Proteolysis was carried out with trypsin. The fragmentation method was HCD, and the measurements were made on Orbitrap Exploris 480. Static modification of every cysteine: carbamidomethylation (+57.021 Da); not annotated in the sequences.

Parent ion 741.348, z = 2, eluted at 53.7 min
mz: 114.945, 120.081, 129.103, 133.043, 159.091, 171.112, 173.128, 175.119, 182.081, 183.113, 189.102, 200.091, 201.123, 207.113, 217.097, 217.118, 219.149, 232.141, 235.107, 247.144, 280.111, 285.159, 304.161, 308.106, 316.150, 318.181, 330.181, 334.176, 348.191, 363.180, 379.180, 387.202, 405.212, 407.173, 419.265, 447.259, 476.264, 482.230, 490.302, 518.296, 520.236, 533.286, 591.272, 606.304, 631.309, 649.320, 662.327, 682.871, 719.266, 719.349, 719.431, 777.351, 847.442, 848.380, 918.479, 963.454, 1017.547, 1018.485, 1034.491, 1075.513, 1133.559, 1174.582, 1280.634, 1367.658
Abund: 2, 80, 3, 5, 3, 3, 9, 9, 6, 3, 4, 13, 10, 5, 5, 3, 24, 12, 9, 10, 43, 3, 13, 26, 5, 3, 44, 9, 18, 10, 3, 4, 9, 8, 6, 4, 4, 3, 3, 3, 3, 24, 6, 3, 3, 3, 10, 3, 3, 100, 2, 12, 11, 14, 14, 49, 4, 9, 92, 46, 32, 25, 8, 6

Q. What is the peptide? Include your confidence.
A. CFVGGLAWATDER
Confidence: 0.99
Other possibilities: none found

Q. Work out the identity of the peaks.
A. immonium F 120.081; a1+ 133.043; immonium W 159.091; y1+ 175.119; a2+ 280.111; y2+ 304.161; b2+ 308.106; a3+ 379.180; b3+ 407.173; y4+ 520.236; y5+ 591.272; y6+ 777.351; y7+ 848.380; y9+ 1018.485; y10+ 1075.513; y11+ 1174.582

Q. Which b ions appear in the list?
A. b2 and b3.

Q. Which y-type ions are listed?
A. y1, y2, y4, y5, y6, y7, y9, y10 and y11.

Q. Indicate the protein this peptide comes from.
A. RRM domain-containing protein (HID58_015312, A0ABQ8DJN7, Brassica napus), residues 10 to 22 (not unique: other genes encoding it, 2).

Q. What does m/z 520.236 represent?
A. The peak at m/z 520.236 belongs to y4+, i.e. the last 4 residues (TDER), charge 1+.